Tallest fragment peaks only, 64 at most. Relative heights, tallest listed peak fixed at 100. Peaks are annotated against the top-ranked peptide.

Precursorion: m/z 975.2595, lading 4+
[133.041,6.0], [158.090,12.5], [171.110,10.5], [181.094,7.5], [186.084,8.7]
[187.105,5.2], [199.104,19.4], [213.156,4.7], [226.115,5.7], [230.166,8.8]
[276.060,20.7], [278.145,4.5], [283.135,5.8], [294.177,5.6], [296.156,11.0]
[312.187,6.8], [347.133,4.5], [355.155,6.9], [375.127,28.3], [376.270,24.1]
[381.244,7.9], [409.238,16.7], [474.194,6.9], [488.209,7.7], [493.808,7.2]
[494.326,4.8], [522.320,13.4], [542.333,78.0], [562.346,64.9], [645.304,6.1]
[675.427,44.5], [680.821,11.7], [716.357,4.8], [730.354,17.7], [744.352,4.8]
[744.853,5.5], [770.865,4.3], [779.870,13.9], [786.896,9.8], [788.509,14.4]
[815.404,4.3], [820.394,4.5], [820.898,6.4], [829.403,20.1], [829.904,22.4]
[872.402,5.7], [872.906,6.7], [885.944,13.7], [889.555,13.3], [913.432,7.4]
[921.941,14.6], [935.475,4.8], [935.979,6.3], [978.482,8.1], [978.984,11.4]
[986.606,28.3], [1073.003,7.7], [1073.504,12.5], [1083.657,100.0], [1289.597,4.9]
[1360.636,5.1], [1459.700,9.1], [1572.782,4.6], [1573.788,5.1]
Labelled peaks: 1083.657: y7, 542.333: y7++, 562.346: y2, 675.427: y3, 986.606: y6, 375.127: internal VC(cam)D, 376.270: y1, 276.060: internal C(cam)D, 199.104: internal PT, 409.238: internal LPPT, 921.941: b15++, 788.509: y4, 522.320: internal PPTII, 889.555: y5, 158.090: a2, 978.984: b16++ iso1, 296.156: internal PTP, 171.110: internal AV, 230.166: cleaved tag, 186.084: b2, 978.482: b16++, 488.209: internal IVC(cam)D, 181.094: internal PT-H2O, 913.432: b15-NH3++, 493.808: y6++, 474.194: internal VC(cam)DV, 355.155: internal PQE, 312.187: internal PTI, 872.906: b14++ iso1, 133.041: imm. C(cam), 283.135: b3, 226.115: internal PQ, 872.402: b14++, 294.177: internal PTI-H2O, 187.105: internal VS, 213.156: internal VI, 278.145: internal PTP-H2O, 770.865: b12-NH3++
Peptide: NAPTPQEFK(tmt)EGEDAVIVC(cam)DVVSSLPPTIIWK(tmt) 0.90
Modified residues: a TMT 6/10/11-plex tag on K9, carbamidomethylation on C18 and a TMT 6/10/11-plex tag on K31
Formula: C171[13C]8H283N39[15N]2O53S
Precursor error: -14.1 ppm
Share of listed intensity explained: 75%
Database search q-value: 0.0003
Source protein: Neural cell adhesion molecule 1 (Ncam1, P13595)
Species: Mus musculus

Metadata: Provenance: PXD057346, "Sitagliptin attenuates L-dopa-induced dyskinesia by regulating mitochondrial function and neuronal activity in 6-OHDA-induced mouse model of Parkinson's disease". The specimen is from Mus musculus. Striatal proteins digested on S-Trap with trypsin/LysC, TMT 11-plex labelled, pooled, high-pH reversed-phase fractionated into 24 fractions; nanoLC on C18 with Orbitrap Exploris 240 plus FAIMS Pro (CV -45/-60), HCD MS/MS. Sample details: run type: fraction series; material: striatum; mixed conditions: vehicle + L-dopa and sitagliptin + L-dopa; fraction: fraction 03. Proteins were digested with trypsin. Recorded with HCD fragmentation (instrument: Orbitrap Exploris 240).